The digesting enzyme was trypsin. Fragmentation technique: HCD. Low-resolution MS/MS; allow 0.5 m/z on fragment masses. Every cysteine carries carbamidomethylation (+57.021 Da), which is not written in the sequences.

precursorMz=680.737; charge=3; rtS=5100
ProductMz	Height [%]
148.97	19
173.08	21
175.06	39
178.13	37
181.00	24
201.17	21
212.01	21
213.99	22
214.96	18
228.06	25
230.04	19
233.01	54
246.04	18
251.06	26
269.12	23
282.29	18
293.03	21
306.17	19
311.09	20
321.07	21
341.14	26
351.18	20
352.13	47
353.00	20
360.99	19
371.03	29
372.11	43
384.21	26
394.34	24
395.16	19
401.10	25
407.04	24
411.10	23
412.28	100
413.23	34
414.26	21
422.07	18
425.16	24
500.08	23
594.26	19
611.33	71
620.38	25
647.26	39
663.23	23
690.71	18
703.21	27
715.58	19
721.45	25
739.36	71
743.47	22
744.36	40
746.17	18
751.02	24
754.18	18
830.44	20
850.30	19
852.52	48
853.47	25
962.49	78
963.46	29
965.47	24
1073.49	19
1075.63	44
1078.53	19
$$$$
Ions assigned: 175.06 y1, 401.10 y3, 201.17 y3^2+, 611.33 y5, 306.17 y5^2+, 739.36 y7, 852.52 y8, 965.47 y9, 1078.53 y10, 251.06 b2, 620.38 b6, 425.16 b8^2+, 962.49 b9, 1075.63 b10, 715.58 b14^2+, 594.26 y5-NH3, 351.18 a3, 721.45 b7 or y7-H2O, 853.47 y8 isotope, 963.46 b9 isotope
Top hit: HIQGALTQLLLLGAPLPER
Conf.: 0.99
Lower-ranked matches: none
Explained intensity: 37%; Residues whose order the peaks leave open: H1-I2, Q3-L6, T7-Q8, G13-A14, P15-L16, P17-E18